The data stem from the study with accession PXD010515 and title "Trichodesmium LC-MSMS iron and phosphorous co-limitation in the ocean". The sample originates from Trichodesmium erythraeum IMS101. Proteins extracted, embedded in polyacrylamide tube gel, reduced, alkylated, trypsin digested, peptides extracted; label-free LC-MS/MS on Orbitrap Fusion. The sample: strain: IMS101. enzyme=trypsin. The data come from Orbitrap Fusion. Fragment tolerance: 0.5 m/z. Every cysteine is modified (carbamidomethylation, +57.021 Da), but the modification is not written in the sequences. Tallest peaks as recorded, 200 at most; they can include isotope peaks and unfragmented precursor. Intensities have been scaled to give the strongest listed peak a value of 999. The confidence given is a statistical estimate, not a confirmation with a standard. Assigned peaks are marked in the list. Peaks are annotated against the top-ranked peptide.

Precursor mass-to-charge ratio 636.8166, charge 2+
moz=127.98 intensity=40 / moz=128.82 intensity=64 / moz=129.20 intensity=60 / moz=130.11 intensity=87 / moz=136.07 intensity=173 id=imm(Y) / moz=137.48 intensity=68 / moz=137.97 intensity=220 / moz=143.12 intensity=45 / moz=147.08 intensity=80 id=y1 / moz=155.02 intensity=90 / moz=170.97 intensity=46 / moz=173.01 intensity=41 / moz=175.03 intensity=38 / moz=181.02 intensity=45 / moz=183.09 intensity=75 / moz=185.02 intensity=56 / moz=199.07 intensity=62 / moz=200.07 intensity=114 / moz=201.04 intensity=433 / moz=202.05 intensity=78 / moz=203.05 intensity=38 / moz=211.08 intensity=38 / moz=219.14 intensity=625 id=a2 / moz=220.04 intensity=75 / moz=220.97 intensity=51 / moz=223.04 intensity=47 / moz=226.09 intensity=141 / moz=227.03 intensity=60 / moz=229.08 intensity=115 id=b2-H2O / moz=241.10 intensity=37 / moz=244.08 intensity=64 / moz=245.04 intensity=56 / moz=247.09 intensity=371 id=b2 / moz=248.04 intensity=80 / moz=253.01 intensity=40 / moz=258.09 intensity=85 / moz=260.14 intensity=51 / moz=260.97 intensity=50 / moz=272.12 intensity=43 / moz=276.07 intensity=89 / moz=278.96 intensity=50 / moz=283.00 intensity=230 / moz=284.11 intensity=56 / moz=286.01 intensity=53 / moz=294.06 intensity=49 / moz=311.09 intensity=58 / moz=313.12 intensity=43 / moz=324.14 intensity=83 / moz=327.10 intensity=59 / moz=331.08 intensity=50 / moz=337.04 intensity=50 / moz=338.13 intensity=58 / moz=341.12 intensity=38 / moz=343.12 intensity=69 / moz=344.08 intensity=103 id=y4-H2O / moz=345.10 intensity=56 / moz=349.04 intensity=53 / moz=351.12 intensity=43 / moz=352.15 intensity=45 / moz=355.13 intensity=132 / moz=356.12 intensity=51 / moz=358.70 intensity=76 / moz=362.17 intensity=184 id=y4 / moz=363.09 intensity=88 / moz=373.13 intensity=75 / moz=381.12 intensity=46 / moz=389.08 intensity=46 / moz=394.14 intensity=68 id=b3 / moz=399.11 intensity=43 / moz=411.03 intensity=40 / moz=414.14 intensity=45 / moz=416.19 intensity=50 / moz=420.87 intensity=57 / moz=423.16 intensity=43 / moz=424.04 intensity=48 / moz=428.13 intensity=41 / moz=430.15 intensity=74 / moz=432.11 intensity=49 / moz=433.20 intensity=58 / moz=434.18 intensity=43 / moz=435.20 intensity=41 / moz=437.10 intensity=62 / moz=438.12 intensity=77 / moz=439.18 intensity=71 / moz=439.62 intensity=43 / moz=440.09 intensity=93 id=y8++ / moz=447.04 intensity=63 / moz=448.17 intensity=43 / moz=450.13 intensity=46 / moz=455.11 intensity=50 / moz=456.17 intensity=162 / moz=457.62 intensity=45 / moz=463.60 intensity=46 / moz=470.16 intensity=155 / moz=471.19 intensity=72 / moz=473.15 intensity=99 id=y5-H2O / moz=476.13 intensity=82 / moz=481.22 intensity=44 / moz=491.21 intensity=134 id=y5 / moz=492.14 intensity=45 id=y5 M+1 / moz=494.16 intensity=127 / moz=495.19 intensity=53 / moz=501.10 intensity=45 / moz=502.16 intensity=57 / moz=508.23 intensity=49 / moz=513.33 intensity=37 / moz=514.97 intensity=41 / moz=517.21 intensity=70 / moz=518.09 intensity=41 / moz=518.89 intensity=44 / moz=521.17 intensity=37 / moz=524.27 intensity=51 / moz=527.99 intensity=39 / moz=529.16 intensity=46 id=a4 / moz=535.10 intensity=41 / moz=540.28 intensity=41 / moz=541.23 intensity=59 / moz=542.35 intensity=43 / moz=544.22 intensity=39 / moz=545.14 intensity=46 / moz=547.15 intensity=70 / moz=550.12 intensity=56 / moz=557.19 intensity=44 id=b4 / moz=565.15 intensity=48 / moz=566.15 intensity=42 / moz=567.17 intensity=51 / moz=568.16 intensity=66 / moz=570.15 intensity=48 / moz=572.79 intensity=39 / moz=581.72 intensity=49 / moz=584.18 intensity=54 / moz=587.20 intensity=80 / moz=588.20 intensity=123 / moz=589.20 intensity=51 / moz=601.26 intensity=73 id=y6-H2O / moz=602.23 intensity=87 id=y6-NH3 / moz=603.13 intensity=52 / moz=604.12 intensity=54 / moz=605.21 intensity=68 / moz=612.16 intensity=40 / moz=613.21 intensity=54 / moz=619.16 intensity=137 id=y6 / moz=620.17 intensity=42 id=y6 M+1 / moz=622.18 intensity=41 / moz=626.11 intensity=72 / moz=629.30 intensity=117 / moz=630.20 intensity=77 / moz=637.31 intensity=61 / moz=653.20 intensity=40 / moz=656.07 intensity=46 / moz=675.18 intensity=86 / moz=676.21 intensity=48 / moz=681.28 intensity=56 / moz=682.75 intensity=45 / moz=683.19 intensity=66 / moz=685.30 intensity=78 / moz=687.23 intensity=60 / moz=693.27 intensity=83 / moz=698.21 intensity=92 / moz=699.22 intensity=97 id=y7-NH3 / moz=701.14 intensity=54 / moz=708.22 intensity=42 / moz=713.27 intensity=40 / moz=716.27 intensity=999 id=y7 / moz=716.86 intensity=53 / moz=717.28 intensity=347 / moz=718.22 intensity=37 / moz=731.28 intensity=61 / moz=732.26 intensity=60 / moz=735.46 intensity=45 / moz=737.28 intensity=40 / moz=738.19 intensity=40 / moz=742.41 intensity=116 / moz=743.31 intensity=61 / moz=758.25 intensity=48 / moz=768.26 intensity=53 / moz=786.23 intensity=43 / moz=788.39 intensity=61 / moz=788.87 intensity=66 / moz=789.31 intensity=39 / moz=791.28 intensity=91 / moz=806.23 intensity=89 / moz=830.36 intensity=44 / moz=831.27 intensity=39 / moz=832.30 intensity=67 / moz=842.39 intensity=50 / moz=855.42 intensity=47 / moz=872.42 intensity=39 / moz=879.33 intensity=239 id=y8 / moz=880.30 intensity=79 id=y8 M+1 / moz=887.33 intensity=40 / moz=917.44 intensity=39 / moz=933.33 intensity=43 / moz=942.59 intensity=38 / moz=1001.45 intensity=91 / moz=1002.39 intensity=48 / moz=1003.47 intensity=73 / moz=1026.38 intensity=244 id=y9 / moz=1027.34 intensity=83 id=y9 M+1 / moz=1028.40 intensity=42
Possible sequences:
1. FVFYPQETGGK: 99%
Mods: none | Molecular formula: C61H85N13O17 | Monoisotopic mass: 1271.6186 Da | Precursor mass error: +0.0 ppm | Share of listed intensity explained: 27% | Backbone bonds with an ion: 7 of 10 | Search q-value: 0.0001 | From protein: Uncharacterized protein (Tery_4120, Q10X96) | Location: 541-551 | Species: Trichodesmium erythraeum | Observed mass: 1271.619 Da | Order taken from the database: F1-V2, T8-G10